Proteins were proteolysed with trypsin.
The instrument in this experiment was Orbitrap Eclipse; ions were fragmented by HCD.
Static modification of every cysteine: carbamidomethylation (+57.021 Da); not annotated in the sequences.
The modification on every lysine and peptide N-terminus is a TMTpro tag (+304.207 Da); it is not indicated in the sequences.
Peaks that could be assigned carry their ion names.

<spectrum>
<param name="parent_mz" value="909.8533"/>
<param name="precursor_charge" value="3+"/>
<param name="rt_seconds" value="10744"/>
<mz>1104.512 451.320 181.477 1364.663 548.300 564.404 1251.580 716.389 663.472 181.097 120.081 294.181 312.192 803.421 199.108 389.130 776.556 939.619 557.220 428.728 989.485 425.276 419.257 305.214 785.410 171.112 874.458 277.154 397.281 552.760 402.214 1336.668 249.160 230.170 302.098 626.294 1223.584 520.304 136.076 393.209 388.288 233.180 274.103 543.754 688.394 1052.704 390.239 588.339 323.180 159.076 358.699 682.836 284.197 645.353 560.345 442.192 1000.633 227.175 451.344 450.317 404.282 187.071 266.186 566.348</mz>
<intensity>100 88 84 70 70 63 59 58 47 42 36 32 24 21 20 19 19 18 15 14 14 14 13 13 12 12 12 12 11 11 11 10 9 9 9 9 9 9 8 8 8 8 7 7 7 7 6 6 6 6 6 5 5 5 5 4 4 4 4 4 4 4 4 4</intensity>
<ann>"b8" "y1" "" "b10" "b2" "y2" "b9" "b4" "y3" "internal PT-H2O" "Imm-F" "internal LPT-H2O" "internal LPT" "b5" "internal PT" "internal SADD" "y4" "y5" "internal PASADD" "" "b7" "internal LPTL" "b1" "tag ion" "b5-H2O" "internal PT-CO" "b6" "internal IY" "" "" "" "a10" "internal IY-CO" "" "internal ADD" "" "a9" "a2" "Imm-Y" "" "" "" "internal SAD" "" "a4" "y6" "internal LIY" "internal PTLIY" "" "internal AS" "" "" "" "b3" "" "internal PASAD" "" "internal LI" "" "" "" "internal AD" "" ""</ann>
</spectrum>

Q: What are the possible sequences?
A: NEPASADDFLPTLIYIVLK (very high)